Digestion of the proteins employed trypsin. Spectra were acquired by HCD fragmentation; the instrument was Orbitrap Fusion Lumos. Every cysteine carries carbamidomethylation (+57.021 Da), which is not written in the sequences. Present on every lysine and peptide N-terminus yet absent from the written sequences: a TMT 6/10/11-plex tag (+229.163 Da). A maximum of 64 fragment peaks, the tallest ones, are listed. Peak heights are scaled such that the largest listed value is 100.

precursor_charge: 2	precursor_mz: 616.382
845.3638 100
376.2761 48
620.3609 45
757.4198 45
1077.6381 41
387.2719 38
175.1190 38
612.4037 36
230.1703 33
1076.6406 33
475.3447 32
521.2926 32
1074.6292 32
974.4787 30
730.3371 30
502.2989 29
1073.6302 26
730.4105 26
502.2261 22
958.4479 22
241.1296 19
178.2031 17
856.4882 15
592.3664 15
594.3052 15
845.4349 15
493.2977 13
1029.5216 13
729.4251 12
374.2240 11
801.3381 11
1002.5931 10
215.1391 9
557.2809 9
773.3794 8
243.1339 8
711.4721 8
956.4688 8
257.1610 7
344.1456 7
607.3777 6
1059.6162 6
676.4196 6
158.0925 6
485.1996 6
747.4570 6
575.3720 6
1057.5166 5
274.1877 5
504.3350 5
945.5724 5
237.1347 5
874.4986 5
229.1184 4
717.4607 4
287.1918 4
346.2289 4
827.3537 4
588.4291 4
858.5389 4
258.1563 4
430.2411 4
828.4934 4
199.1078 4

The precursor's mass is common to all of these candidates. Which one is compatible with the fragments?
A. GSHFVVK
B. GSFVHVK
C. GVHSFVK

B fits best. How many b and y ions match? 8 for A, 12 for B and 6 for C.

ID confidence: very strong, 99%
Annotation:
376.28  y1
620.36  b4
757.42  b5
612.40  y3
230.17  cleaved tag
475.34  y2
521.29  b3
856.49  b6
592.37  a4
493.30  a3
729.43  a5
374.22  b2
711.47  y4
607.38  precursor-H2O 2+
945.57  y6
287.19  b1
346.23  a2
858.54  y5
828.49  a6